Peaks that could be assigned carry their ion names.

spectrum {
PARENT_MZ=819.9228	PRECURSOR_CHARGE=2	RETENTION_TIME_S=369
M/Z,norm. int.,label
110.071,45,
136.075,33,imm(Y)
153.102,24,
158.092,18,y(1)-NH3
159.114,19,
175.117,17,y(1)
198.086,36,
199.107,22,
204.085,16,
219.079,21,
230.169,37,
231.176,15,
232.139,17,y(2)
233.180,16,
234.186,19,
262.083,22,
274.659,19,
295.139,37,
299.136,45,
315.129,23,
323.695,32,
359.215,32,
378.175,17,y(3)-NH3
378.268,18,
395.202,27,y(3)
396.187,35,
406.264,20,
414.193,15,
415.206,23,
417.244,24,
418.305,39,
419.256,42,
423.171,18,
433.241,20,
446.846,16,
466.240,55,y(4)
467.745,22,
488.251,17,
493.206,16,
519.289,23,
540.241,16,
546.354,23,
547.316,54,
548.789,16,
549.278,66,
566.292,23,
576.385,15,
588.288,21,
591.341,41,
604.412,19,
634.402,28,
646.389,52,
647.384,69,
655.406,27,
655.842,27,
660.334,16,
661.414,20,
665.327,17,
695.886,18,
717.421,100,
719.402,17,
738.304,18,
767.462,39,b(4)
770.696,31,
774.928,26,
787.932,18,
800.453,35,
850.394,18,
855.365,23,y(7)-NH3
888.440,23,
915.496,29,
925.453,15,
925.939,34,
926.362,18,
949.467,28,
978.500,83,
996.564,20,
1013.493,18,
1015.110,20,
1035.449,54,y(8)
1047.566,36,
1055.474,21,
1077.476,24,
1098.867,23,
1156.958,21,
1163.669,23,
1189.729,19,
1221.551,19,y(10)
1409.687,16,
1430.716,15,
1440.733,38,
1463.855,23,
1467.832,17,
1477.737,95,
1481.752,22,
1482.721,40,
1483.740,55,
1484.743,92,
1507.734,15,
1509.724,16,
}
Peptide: (tmtpro)-ISVYYNEAYGR
ID confidence: 90%
Not ruled out: none found
Modified residues: a TMTpro tag on the N-terminus
Chemical formula: C69[13C]7H112N16[15N]2O22
Precursor mass error: -3.9 ppm
Share of listed intensity explained: 11%
Backbone bonds with an ion: 7 of 10
From protein: Tubulin beta-1 chain (TUBB1, Q9H4B7)
Measured neutral mass: 1637.831 Da
Residues whose order the peaks leave open: S2-V3, Y5-E7

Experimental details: Organism: Homo sapiens. The protease used was trypsin. The instrument in this experiment was Orbitrap Astral; ions were fragmented by HCD.